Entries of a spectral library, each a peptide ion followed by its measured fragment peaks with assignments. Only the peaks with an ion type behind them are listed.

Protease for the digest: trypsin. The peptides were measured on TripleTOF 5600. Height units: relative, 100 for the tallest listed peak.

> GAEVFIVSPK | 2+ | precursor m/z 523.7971
101.071;10 a2+|120.081;10 imm F|244.165;42 y2+|258.108;45 b3+|331.195;40 y3+
430.267;29 y4+|486.233;21 b5-H2O+|504.245;8 b5+|543.349;41 y5+|599.324;16 b6-H2O+
617.322;11 b6+|690.420;100 y6+|716.398;13 b7+|785.417;15 b8-H2O+|789.491;51 y7+
918.527;27 y8+
Confidence: 0.99

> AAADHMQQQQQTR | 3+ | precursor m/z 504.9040
276.168;16 y2+|514.270;25 y4-H2O+|532.284;100 y4+|597.242;16 b6+|721.339;17 y12++
725.294;57 b7+|771.374;25 y6-NH3+|916.464;33 y7+|1030.469;16 y8-NH3+|1047.518;16 y8+
1184.556;17 y9+|1352.625;19 y11-H2O+
Confidence: 0.99

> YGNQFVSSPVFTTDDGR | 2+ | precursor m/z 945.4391
120.078;3 imm F|136.075;9 imm Y|175.116;4 y1+|221.093;5 b2+|232.139;30 y2+
243.109;10 internal NQ|300.131;10 internal GNQ|335.135;16 b3+|347.168;19 y3+|390.180;7 internal NQF
435.202;4 a4+|445.186;5 b4-H2O+|446.163;5 b4-NH3+|447.204;5 y8-NH3++|462.195;4 y4+
463.194;12 b4+|563.247;11 y5+|582.273;4 y11-H2O++|593.240;8 b5-NH3+|610.262;11 b5+
664.296;16 y6+|691.312;3 b6-H2O+|692.306;6 b6-NH3+|709.320;4 b6+|811.359;16 y7+
866.382;4 b8-NH3+|910.425;4 y8+|989.481;4 y9-H2O+|1007.484;65 y9+|1094.522;31 y10+
1163.534;7 y11-H2O+|1181.543;100 y11+|1262.607;5 y12-H2O+|1280.624;42 y12+|1409.673;4 y13-H2O+
1427.688;32 y13+|1555.729;5 y14+
Confidence: 0.99